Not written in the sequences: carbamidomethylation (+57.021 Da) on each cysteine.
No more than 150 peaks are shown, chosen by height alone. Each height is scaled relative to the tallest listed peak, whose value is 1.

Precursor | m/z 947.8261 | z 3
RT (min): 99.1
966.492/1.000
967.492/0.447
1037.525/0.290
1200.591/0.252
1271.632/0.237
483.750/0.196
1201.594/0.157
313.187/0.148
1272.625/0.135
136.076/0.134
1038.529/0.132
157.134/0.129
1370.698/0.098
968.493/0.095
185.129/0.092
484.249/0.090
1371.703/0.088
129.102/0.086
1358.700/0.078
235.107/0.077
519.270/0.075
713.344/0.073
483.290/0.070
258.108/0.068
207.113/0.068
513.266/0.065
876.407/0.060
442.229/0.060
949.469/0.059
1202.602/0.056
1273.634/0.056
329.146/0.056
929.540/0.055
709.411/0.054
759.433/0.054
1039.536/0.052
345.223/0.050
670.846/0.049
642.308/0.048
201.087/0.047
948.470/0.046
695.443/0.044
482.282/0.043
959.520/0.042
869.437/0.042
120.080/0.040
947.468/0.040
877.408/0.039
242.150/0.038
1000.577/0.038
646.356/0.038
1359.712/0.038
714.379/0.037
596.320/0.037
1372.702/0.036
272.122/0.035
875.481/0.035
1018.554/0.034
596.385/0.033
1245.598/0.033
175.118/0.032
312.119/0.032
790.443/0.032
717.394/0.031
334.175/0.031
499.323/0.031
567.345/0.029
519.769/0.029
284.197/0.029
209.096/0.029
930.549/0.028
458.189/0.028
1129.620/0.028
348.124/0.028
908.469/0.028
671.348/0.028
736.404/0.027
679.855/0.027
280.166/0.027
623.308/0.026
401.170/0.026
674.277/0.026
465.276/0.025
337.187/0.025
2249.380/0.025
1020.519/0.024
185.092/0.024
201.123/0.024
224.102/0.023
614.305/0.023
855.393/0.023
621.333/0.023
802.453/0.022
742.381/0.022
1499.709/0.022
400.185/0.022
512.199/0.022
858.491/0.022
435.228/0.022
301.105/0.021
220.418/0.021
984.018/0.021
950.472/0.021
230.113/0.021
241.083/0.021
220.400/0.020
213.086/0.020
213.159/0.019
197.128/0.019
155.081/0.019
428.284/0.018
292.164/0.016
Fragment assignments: 136.076 imm(Y), 155.081 int GP, 157.134 a2, 175.118 y1, 185.092 int PS, 185.129 b2, 201.087 int EA, 201.123 int SL, 207.113 int AY-28, 213.159 int IV, 230.113 int QE-28, 235.107 int AY, 242.150 int IQ, 258.108 int QE, 272.122 int AEA, 284.197 int IVA, 292.164 int YK, 313.187 b3, 329.146 int QEA, 334.175 int VAY, 345.223 y3, 435.228 y7^2, 442.229 b4, 458.189 int QEAE, 482.282 y4, 483.750 y8^2, 484.249 y8^2+i, 513.266 b5, 519.270 y9^2, 519.769 y9^2+i, 596.320 y5, 614.305 b12-18^2, 623.308 b12^2, 642.308 b6, 670.846 b13-18^2, 671.348 b13-18^2+i, 679.855 b13^2, 709.411 y6, 713.344 b7, 869.437 y7, 876.407 b8, 877.408 b8+i, 949.469 y8-17, 950.472 y8-17+i, 966.492 y8, 967.492 y8+i, 968.493 y8+2i, 1037.525 y9, 1038.529 y9+i, 1039.536 y9+2i, 1200.591 y10, 1201.594 y10+i, 1202.602 y10+2i, 1245.598 b12, 1271.632 y11, 1272.625 y11+i, 1273.634 y11+2i, 1358.700 b13, 1359.712 b13+i, 1370.698 y12, 1371.703 y12+i, 1372.702 y12+2i
Peptide: AIQEAEAYKGPSLIVAYAPCINHGLR
Posterior probability: 0.99
Backbone bonds with an ion: 20 of 25
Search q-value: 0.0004
Residues whose order the peaks leave open: A1-I2, K9-S12, G24-L25

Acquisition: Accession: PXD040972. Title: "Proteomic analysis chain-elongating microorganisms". Conditions of this sample: organism: Clostridium kluyveri-dominated enrichment culture; material: cell pellet; medium: mineral medium. Digestion enzyme: trypsin. Acquisition details: instrument Q Exactive, fragmentation HCD.